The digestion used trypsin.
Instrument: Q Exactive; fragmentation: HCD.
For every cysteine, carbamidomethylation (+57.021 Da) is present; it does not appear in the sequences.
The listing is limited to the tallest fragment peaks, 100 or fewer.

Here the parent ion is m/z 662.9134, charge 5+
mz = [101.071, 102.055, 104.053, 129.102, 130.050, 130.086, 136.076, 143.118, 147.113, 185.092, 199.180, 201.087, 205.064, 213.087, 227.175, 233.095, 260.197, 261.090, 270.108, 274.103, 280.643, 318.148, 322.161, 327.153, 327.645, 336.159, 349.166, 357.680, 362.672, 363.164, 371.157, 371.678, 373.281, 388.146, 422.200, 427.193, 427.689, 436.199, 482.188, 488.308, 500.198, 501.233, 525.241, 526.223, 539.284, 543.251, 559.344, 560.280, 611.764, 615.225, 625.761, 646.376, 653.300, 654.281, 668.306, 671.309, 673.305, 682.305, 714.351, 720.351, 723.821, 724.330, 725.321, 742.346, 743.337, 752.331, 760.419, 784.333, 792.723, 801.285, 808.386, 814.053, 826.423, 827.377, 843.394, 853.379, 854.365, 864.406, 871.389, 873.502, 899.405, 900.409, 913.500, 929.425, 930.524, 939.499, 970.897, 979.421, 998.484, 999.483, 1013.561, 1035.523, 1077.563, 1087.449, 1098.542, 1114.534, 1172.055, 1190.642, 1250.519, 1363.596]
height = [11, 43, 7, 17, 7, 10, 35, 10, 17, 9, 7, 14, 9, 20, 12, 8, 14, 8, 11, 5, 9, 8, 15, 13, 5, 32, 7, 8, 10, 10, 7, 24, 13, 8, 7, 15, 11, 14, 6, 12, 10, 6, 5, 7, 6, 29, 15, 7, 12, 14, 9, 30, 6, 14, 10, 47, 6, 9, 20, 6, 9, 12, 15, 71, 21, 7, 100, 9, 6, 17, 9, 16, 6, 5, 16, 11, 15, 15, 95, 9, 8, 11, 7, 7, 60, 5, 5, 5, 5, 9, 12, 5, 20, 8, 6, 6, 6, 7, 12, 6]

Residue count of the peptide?
Its length is 30 residues.

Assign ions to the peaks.
- y1 +K, 147.113
- y2 +L, 260.197
- y3 +L, 373.281
- y4 +D, 488.308
- y5 +A, 559.344
- y6 +S, 646.376
- y7 +N, 760.419
- y8 +L, 873.502
- y9 +G, 930.524
- y10 +M(+15.99), 1077.563
- y10(2+), 539.284
- y11 +L, 1190.642
- y21(2+), 1114.534
- y22(2+) +D, 1172.055
- y23(3+) +P, 814.053
- b4, 543.251
- b5 +Q, 671.309
- b5(2+), 336.159
- b6 +A, 742.346
- b6(2+), 371.678
- b7 +E, 871.389
- b7(2+), 436.199
- b18(2+), 979.421
- y1-H2O, 129.102
- y1-NH3, 130.086
- y9-NH3, 913.500
- y10-CH4SO, 1013.561
- b4-H2O, 525.241
- b4-NH3, 526.223
- b5-H2O, 653.300
- b5-NH3, 654.281
- b5-H2O(2+), 327.153
- b5-NH3(2+), 327.645
- b6-H2O, 724.330
- b6-NH3, 725.321
- b6-H2O(2+), 362.672
- b6-NH3(2+), 363.164
- b7-H2O, 853.379
- b7-NH3, 854.365
- b7-H2O(2+), 427.193
- b7-NH3(2+), 427.689
- a1, 101.071
- a6, 714.351
- a7, 843.394
- internal PD-CO, 185.092
- internal LL-CO, 199.180
- internal AE, 201.087
- internal M(+15.99)G, 205.064
- internal PD, 213.087
- internal LL, 227.175
- internal PDG, 270.108
- internal DGT, 274.103
- internal LM(+15.99)G, 318.148
- internal PDGT, 371.157
- internal NSAD, 388.146
- internal PDGTE, 500.198
- internal PDGTED, 615.225
- imm(E), 102.055
- imm(M), 104.053
- imm(Y), 136.076

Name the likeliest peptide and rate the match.
* QREEQAEPDGTEDADKSAYLM(+15.99)GLNSADLLK, 0.99

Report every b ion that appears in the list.
b4, b5, b6, b7 and b18.

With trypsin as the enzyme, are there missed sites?
Yes; the enzyme missed 2, after R2 and K16.

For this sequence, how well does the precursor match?
m/z (calc) = 662.9134; error = 0.0 ppm.